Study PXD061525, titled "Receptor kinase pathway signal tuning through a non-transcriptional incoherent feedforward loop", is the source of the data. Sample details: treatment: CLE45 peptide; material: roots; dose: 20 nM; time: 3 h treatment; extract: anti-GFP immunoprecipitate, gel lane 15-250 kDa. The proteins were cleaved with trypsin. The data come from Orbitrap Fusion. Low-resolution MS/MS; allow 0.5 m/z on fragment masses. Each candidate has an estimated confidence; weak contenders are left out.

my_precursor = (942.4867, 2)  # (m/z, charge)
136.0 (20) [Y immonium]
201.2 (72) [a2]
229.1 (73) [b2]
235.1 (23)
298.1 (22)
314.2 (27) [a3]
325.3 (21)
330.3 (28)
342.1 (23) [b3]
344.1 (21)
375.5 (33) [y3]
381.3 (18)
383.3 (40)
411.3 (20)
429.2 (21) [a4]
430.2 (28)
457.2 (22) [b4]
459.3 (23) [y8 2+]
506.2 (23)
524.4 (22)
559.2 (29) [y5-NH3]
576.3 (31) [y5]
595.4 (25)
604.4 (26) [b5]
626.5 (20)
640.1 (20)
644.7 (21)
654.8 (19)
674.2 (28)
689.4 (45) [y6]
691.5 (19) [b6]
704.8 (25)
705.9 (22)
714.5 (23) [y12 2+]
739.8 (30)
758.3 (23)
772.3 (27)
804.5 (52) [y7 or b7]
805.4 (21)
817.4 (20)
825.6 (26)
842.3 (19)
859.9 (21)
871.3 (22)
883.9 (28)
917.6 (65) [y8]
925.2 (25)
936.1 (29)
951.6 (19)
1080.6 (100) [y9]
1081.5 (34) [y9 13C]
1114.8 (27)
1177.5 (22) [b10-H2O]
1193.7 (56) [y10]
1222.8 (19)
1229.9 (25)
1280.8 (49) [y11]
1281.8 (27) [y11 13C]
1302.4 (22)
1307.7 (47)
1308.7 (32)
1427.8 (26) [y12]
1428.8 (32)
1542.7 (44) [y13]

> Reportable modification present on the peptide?
No modification to report.

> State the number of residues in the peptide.
The peptide is 16 residues long.

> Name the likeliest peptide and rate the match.
DLLDFSIYLDISNEVK (confidence 99%)

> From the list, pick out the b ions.
b2, b3, b4, b5 and b6.

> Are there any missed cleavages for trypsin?
Count: 0.

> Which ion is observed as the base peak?
m/z 1080.6 is identified as y9, representing the last 9 residues (YLDISNEVK), charge 1+.